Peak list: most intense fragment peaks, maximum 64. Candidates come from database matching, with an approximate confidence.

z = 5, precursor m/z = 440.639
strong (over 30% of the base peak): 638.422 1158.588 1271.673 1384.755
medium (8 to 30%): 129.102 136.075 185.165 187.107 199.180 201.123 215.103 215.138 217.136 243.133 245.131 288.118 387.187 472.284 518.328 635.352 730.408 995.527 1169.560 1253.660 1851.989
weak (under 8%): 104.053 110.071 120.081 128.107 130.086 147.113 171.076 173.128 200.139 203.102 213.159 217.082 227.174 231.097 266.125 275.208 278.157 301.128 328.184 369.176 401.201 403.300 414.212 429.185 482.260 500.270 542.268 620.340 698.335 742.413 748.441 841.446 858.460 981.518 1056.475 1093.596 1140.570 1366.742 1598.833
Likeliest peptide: VTEGLTDVILYHQPDDKKK
Reliability: near certain
Next best: none
Modifications: none; Formula: C98H159N25O32; Matched intensity: 71%; Backbone bonds with an ion: 14 of 18; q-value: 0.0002; Protein's organism: Homo sapiens; Neutral mass: 2198.159 Da; Residues the ladder does not order: V1-T2, E3-G4, T6-D7, P14-D15
Fragment matches: 1271.673: y10+, 1384.755: y11+, 1158.588: y9+, 187.107: internal DV-CO, 995.527: y8+, 730.408: y6+, 215.138: internal LT, 129.102: y1-H2O+, 387.187: b4+, 1253.660: y10-H2O+, 518.328: y4+, 1851.989: y16-H2O+, 199.180: internal IL-CO, 136.075: Y immonium, 215.103: internal DV, 201.123: b2+, 288.118: internal TEG, 185.165: internal VI-CO, 217.082: internal TD, 173.128: a2+, 500.270: b5+, 841.446: y7-NH3+, 698.335: b7-H2O+, 110.071: H immonium, 147.113: y1+, 742.413: y12++, 369.176: b4-H2O+, 203.102: internal TE-CO, 231.097: internal TE, 301.128: internal YH, 1140.570: y9-H2O+, 414.212: internal LYH, 401.201: internal TEGL, 213.159: internal VI, 1366.742: y11-H2O+, 227.174: internal IL, 542.268: internal LYHQ, 275.208: y2+, 266.125: internal HQ, 858.460: y7+, 482.260: b5-H2O+, 403.300: y3+, 429.185: internal YHQ, 130.086: y1-NH3+, 328.184: internal DVI

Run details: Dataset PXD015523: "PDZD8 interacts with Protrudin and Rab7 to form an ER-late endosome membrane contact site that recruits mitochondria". The analysed material came from Homo sapiens. The sample: strain: HCT116; material: cells; treatment: DSP crosslinking; extract: immunoprecipitation, on-bead tryptic digest. Peptides were generated by digestion with trypsin. Spectra were acquired on Q Exactive Plus. Peaks come from MaxQuant's processed lists, in which most multiply charged fragments are given as 1+.